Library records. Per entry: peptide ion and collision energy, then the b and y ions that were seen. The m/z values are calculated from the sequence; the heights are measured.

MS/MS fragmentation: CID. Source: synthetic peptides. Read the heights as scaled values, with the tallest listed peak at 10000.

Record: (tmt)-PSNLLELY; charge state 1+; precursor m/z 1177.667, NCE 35
(414.255 200) [b(2)]
(528.298 1300) [b(3)]
(641.382 2300) [b(4)]
(754.466 3201) [b(5)]
(883.509 10000) [b(6)]
(996.593 8301) [b(7)]

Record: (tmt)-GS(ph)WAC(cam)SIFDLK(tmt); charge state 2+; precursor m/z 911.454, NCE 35
(287.192 300) [b(1)]
(376.276 1700) [y(1)]
(454.190 400) [b(2)]
(489.360 5898) [y(2)]
(556.305 100) [y(7)++]
(604.387 800) [y(3)]
(640.269 400) [b(3)]
(684.863 400) [y(9)++]
(711.306 800) [b(4)]
(751.455 1600) [y(4)]
(768.362 700) [y(10)++]
(864.539 1300) [y(5)]
(871.337 10000) [b(5)]
(951.571 1100) [y(6)]
(958.369 100) [b(6)]
(1111.602 1300) [y(7)]
(1182.639 1100) [y(8)]
(1218.522 600) [b(8)]
(1333.549 2800) [b(9)]
(1368.718 1801) [y(9)]
(1446.633 500) [b(10)]
(1535.717 100) [y(10)]

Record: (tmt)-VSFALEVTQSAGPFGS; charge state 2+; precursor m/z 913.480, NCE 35
(329.239 417) [b(1)]
(407.193 2500) [y(4)]
(416.271 417) [b(2)]
(464.214 4583) [y(5)]
(535.251 1666) [y(6)]
(622.283 5835) [y(7)]
(634.376 1250) [b(4)]
(747.460 3750) [b(5)]
(750.342 2084) [y(8)]
(851.389 8750) [y(9)]
(876.503 4167) [b(6)]
(950.458 1666) [y(10)]
(975.571 7500) [b(7)]
(1076.619 2917) [b(8)]
(1079.500 1250) [y(11)]
(1192.584 833) [y(12)]
(1204.677 8750) [b(9)]
(1291.710 3750) [b(10)]
(1362.747 10000) [b(11)]
(1419.768 5000) [b(12)]
(1497.722 1250) [y(15)]

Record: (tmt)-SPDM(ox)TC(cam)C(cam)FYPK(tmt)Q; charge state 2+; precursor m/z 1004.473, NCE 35
(317.202 1100) [b(1)]
(504.334 400) [y(2)]
(529.282 6699) [b(3)]
(601.387 10000) [y(3)]
(676.317 300) [b(4)]
(740.335 100) [y(9)++]
(764.450 3501) [y(4)]
(777.365 400) [b(5)]
(797.849 200) [y(10)++]
(846.375 2600) [y(11)++]
(911.519 1100) [y(5)]
(931.438 6299) [b(11)++]
(937.396 1300) [b(6)]
(1071.549 1100) [y(6)]
(1097.426 500) [b(7)]
(1231.580 1400) [y(7)]
(1244.495 1300) [b(8)]
(1332.628 1000) [y(8)]
(1407.558 6099) [b(9)]
(1479.663 3899) [y(9)]
(1504.611 100) [b(10)]
(1594.690 200) [y(10)]
(1691.743 2300) [y(11)]

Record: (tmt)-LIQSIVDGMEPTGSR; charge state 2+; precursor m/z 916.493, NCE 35
(343.254 1300) [b(1)]
(456.338 1400) [b(2)]
(517.273 2500) [y(5)]
(584.397 1200) [b(3)]
(646.315 300) [y(6)]
(671.429 1300) [b(4)]
(777.356 100) [y(7)]
(784.513 1300) [b(5)]
(834.377 10000) [y(8)]
(883.581 1300) [b(6)]
(949.404 1000) [y(9)]
(998.608 7202) [b(7)]
(1048.473 1400) [y(10)]
(1055.630 400) [b(8)]
(1161.557 600) [y(11)]
(1186.670 600) [b(9)]
(1248.589 1300) [y(12)]
(1315.713 2000) [b(10)]
(1376.647 800) [y(13)]
(1489.732 1000) [y(14)]
(1657.867 100) [b(14)]

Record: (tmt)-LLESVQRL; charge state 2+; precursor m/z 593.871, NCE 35
(288.203 300) [y(2)]
(343.254 4199) [b(1)]
(416.262 500) [y(3)]
(456.338 3000) [b(2)]
(515.330 800) [y(4)]
(528.324 10000) [b(7)++]
(602.362 7002) [y(5)]
(672.413 4500) [b(4)]
(731.405 4600) [y(6)]
(771.481 4700) [b(5)]
(844.489 7998) [y(7)]
(899.540 4199) [b(6)]

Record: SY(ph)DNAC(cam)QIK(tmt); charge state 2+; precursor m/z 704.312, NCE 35
(331.069 900) [b(2)]
(376.276 10000) [y(1)]
(446.096 800) [b(3)]
(489.360 4399) [y(2)]
(539.282 200) [y(7)++]
(560.139 1000) [b(4)]
(617.418 3501) [y(3)]
(631.176 2900) [b(5)]
(660.796 600) [y(8)++]
(777.449 3999) [y(4)]
(791.207 800) [b(6)]
(848.486 1500) [y(5)]
(919.265 1000) [b(7)]
(962.529 1000) [y(6)]
(1032.349 3501) [b(8)]
(1077.556 1100) [y(7)]

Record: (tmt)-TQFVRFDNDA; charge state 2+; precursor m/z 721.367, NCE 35
(331.218 100) [b(1)]
(431.261 500) [b(5)++]
(459.276 200) [b(2)]
(492.233 300) [y(8)++]
(504.795 100) [b(6)++]
(562.309 6099) [b(7)++]
(606.345 600) [b(3)]
(619.330 800) [b(8)++]
(676.843 10000) [b(9)++]
(705.413 800) [b(4)]
(737.321 200) [y(6)]
(836.390 100) [y(7)]
(983.458 400) [y(8)]
(1111.517 200) [y(9)]

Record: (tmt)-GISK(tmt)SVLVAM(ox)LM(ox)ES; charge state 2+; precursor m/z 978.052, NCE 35
(572.379 1818) [b(7)++]
(621.913 3635) [b(8)++]
(642.247 909) [y(5)]
(657.431 4546) [b(9)++]
(730.949 7271) [b(10)++]
(787.491 8184) [b(11)++]
(812.353 1818) [y(7)]
(844.566 909) [b(4)]
(861.009 4546) [b(12)++]
(925.437 10000) [y(8)]
(931.598 1818) [b(5)]
(1030.666 2727) [b(6)]
(1143.750 3635) [b(7)]
(1242.819 7271) [b(8)]
(1313.856 2727) [b(9)]

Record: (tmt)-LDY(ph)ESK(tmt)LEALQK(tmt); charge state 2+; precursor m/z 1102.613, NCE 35
(343.254 1200) [b(1)]
(376.276 7900) [y(1)]
(458.281 3999) [b(2)]
(504.334 3701) [y(2)]
(617.418 3999) [y(3)]
(637.825 1200) [b(6)++]
(644.424 200) [y(7)++]
(687.940 1200) [y(8)++]
(688.456 9702) [y(4)]
(694.367 1500) [b(7)++]
(701.311 2600) [b(3)]
(752.461 500) [y(9)++]
(758.889 1200) [b(8)++]
(794.407 3701) [b(9)++]
(817.498 4700) [y(5)]
(830.353 5698) [b(4)]
(850.949 2200) [b(10)++]
(873.976 9102) [y(10)++]
(914.979 4299) [b(11)++]
(917.385 2900) [b(5)]
(930.582 10000) [y(6)]
(931.489 6899) [y(11)++]
(1274.643 3201) [b(6)]
(1287.840 1600) [y(7)]
(1374.872 7700) [y(8)]
(1387.727 3999) [b(7)]
(1503.915 1100) [y(9)]
(1516.770 6299) [b(8)]
(1587.807 2600) [b(9)]
(1700.891 3201) [b(10)]
(1746.944 5400) [y(10)]
(1828.950 3401) [b(11)]
(1861.971 500) [y(11)]